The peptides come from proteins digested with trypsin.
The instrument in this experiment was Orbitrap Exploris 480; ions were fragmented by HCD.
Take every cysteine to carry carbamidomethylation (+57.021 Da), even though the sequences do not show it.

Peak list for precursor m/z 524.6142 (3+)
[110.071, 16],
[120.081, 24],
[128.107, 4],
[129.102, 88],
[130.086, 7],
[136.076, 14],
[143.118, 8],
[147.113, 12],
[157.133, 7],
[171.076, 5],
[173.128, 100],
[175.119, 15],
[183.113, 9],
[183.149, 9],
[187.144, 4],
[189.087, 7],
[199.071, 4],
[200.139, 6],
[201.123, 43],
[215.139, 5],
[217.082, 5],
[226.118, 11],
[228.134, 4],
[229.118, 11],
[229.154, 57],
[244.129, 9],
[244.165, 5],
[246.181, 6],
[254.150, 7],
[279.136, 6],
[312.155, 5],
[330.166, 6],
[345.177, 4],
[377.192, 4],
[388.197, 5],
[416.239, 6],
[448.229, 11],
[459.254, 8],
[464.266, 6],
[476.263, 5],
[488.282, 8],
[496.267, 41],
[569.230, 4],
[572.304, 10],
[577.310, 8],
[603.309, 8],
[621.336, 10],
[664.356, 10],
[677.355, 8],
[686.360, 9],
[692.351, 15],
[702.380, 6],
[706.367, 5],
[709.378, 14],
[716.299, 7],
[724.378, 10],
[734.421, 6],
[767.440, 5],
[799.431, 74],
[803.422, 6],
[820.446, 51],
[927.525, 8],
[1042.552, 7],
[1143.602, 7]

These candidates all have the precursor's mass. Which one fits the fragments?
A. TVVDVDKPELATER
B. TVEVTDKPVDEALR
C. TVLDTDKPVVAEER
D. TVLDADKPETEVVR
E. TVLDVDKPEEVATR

Answer: B
Matched ions (b and y): 3 for A, 13 for B, 11 for C, 5 for D and 5 for E.

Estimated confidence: 0.99
Fragment ions:
175.119 → y1
488.282 → y4
603.309 → y5
702.380 → y6
799.431 → y7
927.525 → y8
464.266 → y8 2+
1042.552 → y9
1143.602 → y10
572.304 → y10 2+
686.360 → y12 2+
201.123 → b2
330.166 → b3
677.355 → y12-H2O 2+
183.113 → b2-H2O
312.155 → b3-H2O
476.263 → b9-H2O 2+
173.128 → a2
345.177 → int. TDK